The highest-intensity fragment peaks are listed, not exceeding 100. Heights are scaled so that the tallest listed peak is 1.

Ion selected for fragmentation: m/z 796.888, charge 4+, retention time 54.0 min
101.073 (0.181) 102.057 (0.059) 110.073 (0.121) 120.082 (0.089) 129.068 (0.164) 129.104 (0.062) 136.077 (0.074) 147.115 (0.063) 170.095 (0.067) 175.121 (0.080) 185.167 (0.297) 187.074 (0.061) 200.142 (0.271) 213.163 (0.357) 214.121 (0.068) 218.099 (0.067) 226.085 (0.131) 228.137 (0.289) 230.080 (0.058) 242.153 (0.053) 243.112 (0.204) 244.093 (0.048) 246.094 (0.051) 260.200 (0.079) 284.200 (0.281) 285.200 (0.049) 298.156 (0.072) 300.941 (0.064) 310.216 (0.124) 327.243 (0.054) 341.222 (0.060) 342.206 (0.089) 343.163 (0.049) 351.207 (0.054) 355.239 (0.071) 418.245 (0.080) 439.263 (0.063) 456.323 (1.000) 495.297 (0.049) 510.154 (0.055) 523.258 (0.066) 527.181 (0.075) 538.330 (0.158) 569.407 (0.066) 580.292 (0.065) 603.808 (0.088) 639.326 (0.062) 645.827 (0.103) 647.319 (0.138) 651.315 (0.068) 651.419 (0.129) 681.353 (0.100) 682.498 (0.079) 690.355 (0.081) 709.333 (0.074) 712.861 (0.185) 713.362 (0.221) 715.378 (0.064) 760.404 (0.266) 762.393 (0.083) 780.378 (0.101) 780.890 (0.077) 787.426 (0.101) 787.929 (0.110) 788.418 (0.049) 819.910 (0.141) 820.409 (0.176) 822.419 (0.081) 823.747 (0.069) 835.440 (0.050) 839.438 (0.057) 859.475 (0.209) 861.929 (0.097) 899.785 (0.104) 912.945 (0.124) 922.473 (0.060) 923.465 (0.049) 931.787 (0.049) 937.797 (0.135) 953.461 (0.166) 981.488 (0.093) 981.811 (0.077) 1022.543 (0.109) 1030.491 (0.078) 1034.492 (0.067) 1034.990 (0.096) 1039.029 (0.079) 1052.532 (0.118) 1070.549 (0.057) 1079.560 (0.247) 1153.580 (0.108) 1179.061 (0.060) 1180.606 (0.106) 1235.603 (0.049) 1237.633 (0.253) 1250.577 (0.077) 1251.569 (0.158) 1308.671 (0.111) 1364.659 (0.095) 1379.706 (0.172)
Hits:
  GANMDNILNFEKDYPTAHTVMLEQNYR (confidence 98%)
Modifications: none; Molecular formula: C138H210N38O45S2; Intensity explained: 18%; Bond coverage: 13 of 26; Protein: ATP-dependent DNA helicase (pcrA, A0AB35FZY1); Position in protein: 260-286; Taxon: Leuconostoc gelidum; Measured neutral mass: 3183.523 Da; Order not fixed by the main ion series: G1-A2, D5-I7, L8-D13, Y14-A17, Q24-Y26
What each peak is:
175.121: y1
580.292: y4
709.333: y5
822.419: y6
953.461: y7
1052.532: y8
1153.580: y9
645.827: y10++
861.929: y14++
823.747: y20+++
937.797: y23+++
129.068: b2
243.112: b3
226.085: b3-NH3
101.073: a2
102.057: Imm-E
110.073: Imm-H
120.082: Imm-F
136.077: Imm-Y
Apparently also in the isolation window: IVAAGTGYVLNDGSVR/2 at m/z 796.43, with b2 213.163, b3 284.200, b4 355.239, y4 418.245, y6 647.319, y7 760.404, y8 859.475, y9 1022.543, y10 1079.560, y11 1180.606, y12 1237.633, y13 1308.671, y14 1379.706

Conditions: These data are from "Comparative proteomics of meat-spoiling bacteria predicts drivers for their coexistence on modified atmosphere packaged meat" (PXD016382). The sample: material: bacterial cells; medium: meat simulation medium; time: exponential growth phase. Proteolytic enzyme: trypsin. Instrument and fragmentation method: Q Exactive HF-X, HCD.